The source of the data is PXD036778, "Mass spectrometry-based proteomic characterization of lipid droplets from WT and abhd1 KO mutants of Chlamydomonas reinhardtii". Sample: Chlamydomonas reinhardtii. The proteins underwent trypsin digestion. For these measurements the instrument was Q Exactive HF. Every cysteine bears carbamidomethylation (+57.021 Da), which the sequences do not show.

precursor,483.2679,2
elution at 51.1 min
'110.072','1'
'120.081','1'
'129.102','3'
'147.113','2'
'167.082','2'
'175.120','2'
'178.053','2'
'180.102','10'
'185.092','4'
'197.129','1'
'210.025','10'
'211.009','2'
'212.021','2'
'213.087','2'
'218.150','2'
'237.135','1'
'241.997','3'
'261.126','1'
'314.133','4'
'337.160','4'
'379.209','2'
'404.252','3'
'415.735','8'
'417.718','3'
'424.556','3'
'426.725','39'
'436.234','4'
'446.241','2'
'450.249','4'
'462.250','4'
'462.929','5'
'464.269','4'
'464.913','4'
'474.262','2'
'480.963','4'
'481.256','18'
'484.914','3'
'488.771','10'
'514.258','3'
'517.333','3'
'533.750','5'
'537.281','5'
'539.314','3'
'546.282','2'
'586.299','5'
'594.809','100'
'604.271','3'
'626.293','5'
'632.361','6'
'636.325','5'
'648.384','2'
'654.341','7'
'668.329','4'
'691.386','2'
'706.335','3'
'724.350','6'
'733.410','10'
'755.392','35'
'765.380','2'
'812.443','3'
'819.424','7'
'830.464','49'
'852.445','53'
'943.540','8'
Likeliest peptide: LPTDLSVAK with a sodium ion in place of a proton (+21.982 Da) (unlocalised) [fairly confident, 90%]
From protein: Uncharacterized protein (CHLRE_09g405500v5, A0A2K3DF70)
Protein positions: 128-136
Protein's organism: Chlamydomonas reinhardtii
Fragment assignments:
'110.072','1' <?>
'120.081','1' <?>
'129.102','3' <y1-H2O+>
'147.113','2' <y1+>
'167.082','2' <?>
'175.120','2' <?>
'178.053','2' <?>
'180.102','10' <?>
'185.092','4' <?>
'197.129','1' <?>
'210.025','10' <?>
'211.009','2' <?>
'212.021','2' <?>
'213.087','2' <?>
'218.150','2' <y2+>
'237.135','1' <?>
'241.997','3' <?>
'261.126','1' <?>
'314.133','4' <?>
'337.160','4' <?>
'379.209','2' <?>
'404.252','3' <y4+>
'415.735','8' <?>
'417.718','3' <y8-H2O++>
'424.556','3' <?>
'426.725','39' <y8++>
'436.234','4' <?>
'446.241','2' <?>
'450.249','4' <?>
'462.250','4' <?>
'462.929','5' <?>
'464.269','4' <?>
'464.913','4' <?>
'474.262','2' <precursor-H2O++>
'480.963','4' <?>
'481.256','18' <?>
'484.914','3' <?>
'488.771','10' <?>
'514.258','3' <?>
'517.333','3' <y5+>
'533.750','5' <?>
'537.281','5' <?>
'539.314','3' <?>
'546.282','2' <?>
'586.299','5' <?>
'594.809','100' <?>
'604.271','3' <?>
'626.293','5' <?>
'632.361','6' <?>
'636.325','5' <?>
'648.384','2' <?>
'654.341','7' <y6+>
'668.329','4' <?>
'691.386','2' <?>
'706.335','3' <?>
'724.350','6' <?>
'733.410','10' <?>
'755.392','35' <y7+>
'765.380','2' <?>
'812.443','3' <?>
'819.424','7' <b8+>
'830.464','49' <?>
'852.445','53' <y8+>
'943.540','8' <?>